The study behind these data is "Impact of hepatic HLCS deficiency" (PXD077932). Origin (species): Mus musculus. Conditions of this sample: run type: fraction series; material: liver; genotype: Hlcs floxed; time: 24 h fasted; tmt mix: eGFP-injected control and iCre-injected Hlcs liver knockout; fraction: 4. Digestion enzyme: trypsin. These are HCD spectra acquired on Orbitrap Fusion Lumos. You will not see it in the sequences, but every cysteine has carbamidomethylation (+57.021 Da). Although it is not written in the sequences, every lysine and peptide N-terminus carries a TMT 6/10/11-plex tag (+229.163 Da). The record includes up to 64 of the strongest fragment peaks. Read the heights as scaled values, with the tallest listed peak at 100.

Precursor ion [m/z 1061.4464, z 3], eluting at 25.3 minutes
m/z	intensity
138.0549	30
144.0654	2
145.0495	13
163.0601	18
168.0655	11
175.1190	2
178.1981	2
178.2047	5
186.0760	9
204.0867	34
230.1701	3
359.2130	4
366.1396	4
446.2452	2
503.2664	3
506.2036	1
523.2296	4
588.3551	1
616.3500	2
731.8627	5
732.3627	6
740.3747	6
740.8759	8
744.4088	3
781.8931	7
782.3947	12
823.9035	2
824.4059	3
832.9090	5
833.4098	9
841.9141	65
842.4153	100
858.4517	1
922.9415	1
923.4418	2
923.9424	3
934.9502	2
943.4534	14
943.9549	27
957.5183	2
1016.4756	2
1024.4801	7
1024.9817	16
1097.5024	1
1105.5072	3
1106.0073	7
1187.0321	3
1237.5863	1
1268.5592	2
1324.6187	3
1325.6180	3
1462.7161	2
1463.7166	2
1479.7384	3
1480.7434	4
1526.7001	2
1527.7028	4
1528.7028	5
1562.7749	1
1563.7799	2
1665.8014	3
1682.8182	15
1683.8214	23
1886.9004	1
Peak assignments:
| m/z | ion |
|---|---|
| 175.1190 | y1 +R |
| 523.2296 | y4 +STC |
| 359.2130 | b1 +E |
| 446.2452 | b2 +S |
| 503.2664 | b3 +G |
| 616.3500 | b4 +I |
| 744.4088 | b5 +Q |
| 858.4517 | b6 +N |
| 957.5183 | b7 +V |
| 506.2036 | y4-NH3 |
| 588.3551 | a4 |
| 138.0549 | HexNAc fragment |
| 144.0654 | HexNAc fragment |
| 168.0655 | HexNAc-2H2O |
| 186.0760 | HexNAc-H2O |
| 204.0867 | HexNAc |
| 366.1396 | HexHexNAc |
| 740.3747 | Y0++ |
| 841.9141 | Y1++ |
| 943.4534 | Y2++ |
| 1024.4801 | Y3++ |
| 1105.5072 | Y4++ |
| 1479.7384 | Y0 |
| 1682.8182 | Y1 |
| 230.1701 | intact tag |
| 740.8759 | Y0++ iso1 |
| 842.4153 | Y1++ iso1 |
| 943.9549 | Y2++ iso1 |
| 1024.9817 | Y3++ iso1 |
| 1480.7434 | Y0 iso1 |
| 1683.8214 | Y1 iso1 |
Best hit: ESGIQN(HexNAc2Hex8)VSTCR
ID confidence: high
Modifications: an N-glycan of composition HexNAc2Hex8 on N6; Elemental formula: C120[13C]4H209N20[15N]O72S; Theoretical neutral mass: 3181.3164 Da; Organism: Mus musculus; Observed mass: 3181.317 Da; Order not fixed by the main ion series: S8-C10